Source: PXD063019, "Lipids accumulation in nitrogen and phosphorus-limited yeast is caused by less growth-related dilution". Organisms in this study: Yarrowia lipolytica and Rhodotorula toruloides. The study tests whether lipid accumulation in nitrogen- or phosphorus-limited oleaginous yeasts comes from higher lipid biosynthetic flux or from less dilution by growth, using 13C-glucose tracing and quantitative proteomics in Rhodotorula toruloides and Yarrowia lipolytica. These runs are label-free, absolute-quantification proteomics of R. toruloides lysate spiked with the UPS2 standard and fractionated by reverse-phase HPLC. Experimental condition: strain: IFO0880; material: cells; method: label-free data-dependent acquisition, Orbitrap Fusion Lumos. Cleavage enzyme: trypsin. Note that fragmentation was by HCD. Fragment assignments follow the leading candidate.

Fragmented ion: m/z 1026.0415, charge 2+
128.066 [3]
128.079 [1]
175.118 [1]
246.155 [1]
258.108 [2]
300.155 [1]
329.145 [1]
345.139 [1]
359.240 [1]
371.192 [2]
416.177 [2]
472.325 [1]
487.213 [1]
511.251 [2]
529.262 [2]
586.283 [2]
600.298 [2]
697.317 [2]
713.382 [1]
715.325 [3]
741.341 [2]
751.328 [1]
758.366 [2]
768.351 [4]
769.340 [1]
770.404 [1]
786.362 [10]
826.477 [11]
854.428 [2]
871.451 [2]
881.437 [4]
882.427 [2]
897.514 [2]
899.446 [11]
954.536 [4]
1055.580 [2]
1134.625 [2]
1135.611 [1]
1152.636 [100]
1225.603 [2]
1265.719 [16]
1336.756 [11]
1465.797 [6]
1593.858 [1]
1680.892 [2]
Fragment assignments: 175.12 = y1; 246.16 = y2; 359.24 = y3; 472.33 = y4; 826.48 = y7; 897.51 = y8; 954.54 = y9; 1055.58 = y10; 1152.64 = y11; 1265.72 = y12; 1336.76 = y13; 1465.80 = y14; 1593.86 = y15; 1680.89 = y16; 300.16 = b3; 371.19 = b4; 586.28 = b6; 715.33 = b7; 786.36 = b8; 899.45 = b9; 1225.60 = b13; 1134.63 = y11-H2O; 1135.61 = y11-NH3; 697.32 = b7-H2O; 768.35 = b8-H2O; 769.34 = b8-NH3; 881.44 = b9-H2O; 882.43 = b9-NH3; 758.37 = a8; 871.45 = a9; 258.11 = QE internal; 329.15 = QEA internal; 345.14 = SQE internal; 416.18 = EASQ internal
Proposed sequence: LGEASQEALPTGAPQELLAR [very high, 99%]
Theoretical neutral mass: 2050.0695 Da
Bonds covered: 15 of 19
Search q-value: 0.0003
Observed mass: 2050.068 Da